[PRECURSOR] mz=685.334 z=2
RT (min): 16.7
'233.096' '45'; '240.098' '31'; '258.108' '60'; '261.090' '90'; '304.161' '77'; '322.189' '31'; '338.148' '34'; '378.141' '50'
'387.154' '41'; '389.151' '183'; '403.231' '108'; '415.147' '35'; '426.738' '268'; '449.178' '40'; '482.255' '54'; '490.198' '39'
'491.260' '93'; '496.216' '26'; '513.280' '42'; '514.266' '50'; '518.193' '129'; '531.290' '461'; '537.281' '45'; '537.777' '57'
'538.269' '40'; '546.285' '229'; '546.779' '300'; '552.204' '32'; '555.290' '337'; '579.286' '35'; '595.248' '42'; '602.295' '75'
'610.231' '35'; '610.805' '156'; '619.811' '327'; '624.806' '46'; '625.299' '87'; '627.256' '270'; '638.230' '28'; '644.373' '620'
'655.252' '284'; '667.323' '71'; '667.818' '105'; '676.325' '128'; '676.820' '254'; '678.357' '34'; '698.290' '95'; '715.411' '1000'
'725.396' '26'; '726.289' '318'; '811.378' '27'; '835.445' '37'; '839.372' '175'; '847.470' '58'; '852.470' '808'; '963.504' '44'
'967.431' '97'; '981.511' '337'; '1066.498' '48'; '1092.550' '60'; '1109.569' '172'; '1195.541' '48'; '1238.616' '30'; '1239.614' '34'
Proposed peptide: MEQEHAIQVER
How sure: 99%
Modifications: none; Molecular formula: C56H92N18O20S; Calculated mass: 1368.6456 Da; Precursor neutral mass: 1368.653 Da
Ions assigned: a2 = 233.096 | int(EQ-H2O) = 240.098 | int(EQ) = 258.108 | b2 = 261.090 | y2 = 304.161 | int(HAI) = 322.189 | int(EHA) = 338.148 | int(EQE) = 387.154 | b3 = 389.151 | y3 = 403.231 | y7++ = 426.738 | y8-H2O++ = 482.255 | a4 = 490.198 | y8++ = 491.260 | y4-H2O = 513.280 | y4-NH3 = 514.266 | b4 = 518.193 | y4 = 531.290 | y9-H2O++ = 546.285 | y9-NH3++ = 546.779 | y9++ = 555.290 | y10-H2O++ = 610.805 | y10++ = 619.811 | a5 = 627.256 | b5-NH3 = 638.230 | y5 = 644.373 | b5 = 655.252 | precursor-H2O++ = 676.325 | precursor-NH3++ = 676.820 | a6 = 698.290 | y6 = 715.411 | b6 = 726.289 | a7 = 811.378 | y7-NH3 = 835.445 | b7 = 839.372 | y7 = 852.470 | y8-H2O = 963.504 | b8 = 967.431 | y8 = 981.511 | b9 = 1066.498 | y9-NH3 = 1092.550 | y9 = 1109.569 | b10 = 1195.541 | y10 = 1238.616 | y10 13C = 1239.614

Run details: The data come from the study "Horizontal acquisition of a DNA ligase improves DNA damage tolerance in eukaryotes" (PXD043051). Species: Adineta vaga. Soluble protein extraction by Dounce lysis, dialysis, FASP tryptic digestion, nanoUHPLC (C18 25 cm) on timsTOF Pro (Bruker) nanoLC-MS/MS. Sample conditions: material: whole animal soluble protein extract. Proteins were subjected to digestion with trypsin. Instrument used: timsTOF Pro.